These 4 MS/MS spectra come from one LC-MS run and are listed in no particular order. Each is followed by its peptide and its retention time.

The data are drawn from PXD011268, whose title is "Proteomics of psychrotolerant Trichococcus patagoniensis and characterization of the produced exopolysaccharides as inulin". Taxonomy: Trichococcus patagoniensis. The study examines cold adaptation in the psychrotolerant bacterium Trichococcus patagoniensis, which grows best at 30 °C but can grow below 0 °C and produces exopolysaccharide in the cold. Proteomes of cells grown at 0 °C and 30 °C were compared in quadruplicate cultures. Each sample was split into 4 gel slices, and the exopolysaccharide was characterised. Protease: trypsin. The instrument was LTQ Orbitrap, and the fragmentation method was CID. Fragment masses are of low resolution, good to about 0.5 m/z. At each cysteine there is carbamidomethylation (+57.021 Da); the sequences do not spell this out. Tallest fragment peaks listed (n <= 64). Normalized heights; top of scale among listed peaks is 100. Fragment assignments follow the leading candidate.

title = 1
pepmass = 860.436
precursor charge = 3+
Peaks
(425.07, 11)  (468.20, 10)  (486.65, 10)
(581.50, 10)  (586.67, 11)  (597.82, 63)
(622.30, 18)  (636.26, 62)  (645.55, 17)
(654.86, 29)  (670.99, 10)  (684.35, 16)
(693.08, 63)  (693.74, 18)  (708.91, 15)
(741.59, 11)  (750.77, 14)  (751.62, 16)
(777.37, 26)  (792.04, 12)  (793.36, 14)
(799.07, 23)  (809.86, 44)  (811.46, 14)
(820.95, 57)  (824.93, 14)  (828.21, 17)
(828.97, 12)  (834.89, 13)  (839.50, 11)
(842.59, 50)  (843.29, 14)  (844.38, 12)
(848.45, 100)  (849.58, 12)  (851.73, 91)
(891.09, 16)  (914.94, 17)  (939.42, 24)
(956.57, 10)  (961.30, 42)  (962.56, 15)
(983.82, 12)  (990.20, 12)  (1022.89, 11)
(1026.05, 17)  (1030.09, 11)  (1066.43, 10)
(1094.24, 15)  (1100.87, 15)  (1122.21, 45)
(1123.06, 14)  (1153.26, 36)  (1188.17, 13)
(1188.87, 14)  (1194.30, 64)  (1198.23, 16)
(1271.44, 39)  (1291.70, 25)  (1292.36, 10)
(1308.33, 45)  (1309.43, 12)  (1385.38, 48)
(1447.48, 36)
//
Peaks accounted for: y6 622.30, y12 1194.30, y12++ 597.82, y13 +N 1308.33, y13++ 654.86, y16++ +PNV 809.86, y22++ 1198.23, y22+++ 799.07, b8 961.30, b10++ +PN 586.67, b11 +V 1271.44, b11++ 636.26, b12 +N 1385.38, b12++ 693.08, b13++ +P 741.59, b14++ +A 777.37, b15++ +S 820.95, b17++ +ST 914.94, b19++ +ET 1030.09, b21++ +FV 1153.26, b12-H2O++ 684.35, y9 or y18++ 939.42, b22++ or y22-H2O++ 1188.87, y13 isotope 1309.43
Matches:
  ALQAYREEPNVNPASSTETFVAGK (firm, 99%)
Eluted at 27.5 min

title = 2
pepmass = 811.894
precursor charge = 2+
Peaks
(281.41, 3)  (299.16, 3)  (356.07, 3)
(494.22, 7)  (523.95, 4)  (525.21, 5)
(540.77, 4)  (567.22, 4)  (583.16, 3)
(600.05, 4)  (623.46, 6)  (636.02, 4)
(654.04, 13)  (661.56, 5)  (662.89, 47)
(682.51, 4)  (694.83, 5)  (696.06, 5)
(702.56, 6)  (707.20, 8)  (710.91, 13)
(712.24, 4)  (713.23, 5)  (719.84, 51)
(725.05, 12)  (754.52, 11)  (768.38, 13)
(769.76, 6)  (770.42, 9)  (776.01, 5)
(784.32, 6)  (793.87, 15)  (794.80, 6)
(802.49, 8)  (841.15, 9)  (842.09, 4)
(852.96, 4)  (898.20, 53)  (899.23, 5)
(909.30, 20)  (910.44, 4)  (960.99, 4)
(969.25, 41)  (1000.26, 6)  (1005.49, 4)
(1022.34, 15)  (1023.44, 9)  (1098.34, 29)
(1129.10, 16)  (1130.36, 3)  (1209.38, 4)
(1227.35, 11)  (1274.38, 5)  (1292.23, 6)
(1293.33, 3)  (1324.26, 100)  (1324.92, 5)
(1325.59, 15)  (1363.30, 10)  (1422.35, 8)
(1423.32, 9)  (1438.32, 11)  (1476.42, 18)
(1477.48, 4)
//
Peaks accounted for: y7 841.15, y8 +G 898.20, y9 +A 969.25, y10 +E 1098.34, y11 +E 1227.35, y12 +P 1324.26, y12++ 662.89, y13 +N 1438.32, y13++ 719.84, y14++ +P 768.38, b6 654.04, b7 +A 725.05, b10 +GAF 1000.26, b11 +E 1129.10, b12 +Y 1292.23, b13 +A 1363.30, b14 +I 1476.42, y11-H2O 1209.38, b6-H2O 636.02, b7-H2O 707.20, b12-H2O 1274.38, y7 isotope 842.09, y8 isotope 899.23, b12 isotope 1293.33, b14 isotope 1477.48
Matches:
  SPNPEEAGAFEYAIK (firm, 99%)
Eluted at 31.2 min

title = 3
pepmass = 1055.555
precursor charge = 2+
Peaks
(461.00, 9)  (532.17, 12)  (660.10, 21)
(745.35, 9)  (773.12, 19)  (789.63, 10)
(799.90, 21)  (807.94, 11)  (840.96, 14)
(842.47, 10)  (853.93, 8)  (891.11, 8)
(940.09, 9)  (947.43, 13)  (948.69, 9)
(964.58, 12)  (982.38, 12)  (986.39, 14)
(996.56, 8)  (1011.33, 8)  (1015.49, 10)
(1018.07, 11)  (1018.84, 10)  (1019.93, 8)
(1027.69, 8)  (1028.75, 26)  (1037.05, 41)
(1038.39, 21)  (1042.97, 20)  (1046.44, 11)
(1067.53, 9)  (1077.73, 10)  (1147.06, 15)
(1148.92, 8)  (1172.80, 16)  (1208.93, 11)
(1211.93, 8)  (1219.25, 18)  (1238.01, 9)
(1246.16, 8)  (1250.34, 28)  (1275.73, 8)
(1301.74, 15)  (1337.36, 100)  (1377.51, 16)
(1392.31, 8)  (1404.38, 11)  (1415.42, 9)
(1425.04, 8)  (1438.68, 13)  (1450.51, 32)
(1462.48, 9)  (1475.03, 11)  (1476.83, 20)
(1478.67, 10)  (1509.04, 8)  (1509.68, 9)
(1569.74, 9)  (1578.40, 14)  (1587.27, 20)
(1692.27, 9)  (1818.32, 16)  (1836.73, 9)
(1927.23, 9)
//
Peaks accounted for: y11 1250.34, y13 +LS 1450.51, y14 +Q 1578.40, y14++ 789.63, b5 532.17, y6 or b6 660.10, b7 or y7 773.12, y12 or b12 1337.36, prec-H2O++ 1046.44
Matches:
  APTFDQLSSNFEILETGIK (good, 90%)
Eluted at 50.2 min

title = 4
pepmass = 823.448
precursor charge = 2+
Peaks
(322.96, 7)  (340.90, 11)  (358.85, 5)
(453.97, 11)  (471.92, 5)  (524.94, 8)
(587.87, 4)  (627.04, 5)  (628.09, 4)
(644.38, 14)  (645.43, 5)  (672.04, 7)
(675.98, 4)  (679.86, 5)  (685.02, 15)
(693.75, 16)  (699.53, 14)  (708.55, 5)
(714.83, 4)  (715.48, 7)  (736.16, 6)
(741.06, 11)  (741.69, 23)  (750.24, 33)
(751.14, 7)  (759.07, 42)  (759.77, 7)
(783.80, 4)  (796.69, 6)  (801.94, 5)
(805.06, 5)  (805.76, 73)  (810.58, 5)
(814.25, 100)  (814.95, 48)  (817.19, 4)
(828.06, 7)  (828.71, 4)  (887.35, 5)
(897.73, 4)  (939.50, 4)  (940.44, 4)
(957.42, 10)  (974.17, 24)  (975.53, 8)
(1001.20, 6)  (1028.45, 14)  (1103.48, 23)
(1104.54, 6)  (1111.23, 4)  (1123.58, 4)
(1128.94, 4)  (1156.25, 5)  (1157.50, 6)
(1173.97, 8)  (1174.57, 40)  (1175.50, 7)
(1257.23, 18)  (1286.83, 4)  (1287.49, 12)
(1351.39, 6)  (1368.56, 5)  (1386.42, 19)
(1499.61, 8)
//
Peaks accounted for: y7 887.35, y8 +S 974.17, y9 +E 1103.48, y10 +A 1174.57, y11 +I 1287.49, y11++ 644.38, b3 +ETQ 358.85, b4 +I 471.92, b6 +AE 672.04, b7 +S 759.07, b9 +NK 1001.20, b11 +QK 1257.23, b12 +E 1386.42, b12++ 693.75, b13++ +L 750.24, y8-NH3 957.42, y10-NH3 1157.50, b3-H2O 340.90, b4-H2O 453.97, b5-H2O 524.94, b7-H2O 741.06, b10-H2O 1111.23, b12-H2O 1368.56, prec-H2O++ 814.25, y9 isotope 1104.54, y10 isotope 1175.50
Matches:
  ETQIAESNKQKELK (firm, 99%)
Eluted at 9.3 min